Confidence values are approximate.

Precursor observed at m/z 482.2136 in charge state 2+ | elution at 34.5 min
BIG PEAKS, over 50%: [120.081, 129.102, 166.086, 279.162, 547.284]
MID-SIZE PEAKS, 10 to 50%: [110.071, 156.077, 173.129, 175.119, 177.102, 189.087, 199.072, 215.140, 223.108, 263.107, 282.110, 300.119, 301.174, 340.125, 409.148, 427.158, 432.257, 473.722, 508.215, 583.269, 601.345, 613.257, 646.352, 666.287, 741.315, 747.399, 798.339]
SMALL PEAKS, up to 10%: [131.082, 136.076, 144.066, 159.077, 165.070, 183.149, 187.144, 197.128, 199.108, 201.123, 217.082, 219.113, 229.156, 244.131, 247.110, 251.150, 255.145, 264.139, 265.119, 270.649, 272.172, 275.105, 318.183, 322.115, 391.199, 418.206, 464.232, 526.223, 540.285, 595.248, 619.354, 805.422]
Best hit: SDHSVSAGGF
Match confidence: 99%
Modifications: none | Molecular formula: C40H58N12O16 | Calculated monoisotopic mass: 962.4094 Da | Matched intensity: 36% | Cleavages seen: 6 of 9 | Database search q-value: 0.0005 | Protein match: Cubilin (cubn, A0A8M9PME6) | Observed mass: 962.413 Da
Peak annotations: 110.071 -> imm H, 120.081 -> imm F, 166.086 -> y1, 223.108 -> y2, 322.115 -> b3-H2O, 340.125 -> b3, 409.148 -> b4-H2O, 427.158 -> b4, 508.215 -> b5-H2O, 526.223 -> b5, 595.248 -> b6-H2O, 613.257 -> b6, 666.287 -> b7-H2O, 741.315 -> b8, 798.339 -> b9

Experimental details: The material is from Danio rerio. Sample details: material: gut; genotype: wild type. Digestion was done with trypsin. Which instrument and fragmentation? Orbitrap Exploris 480 and HCD.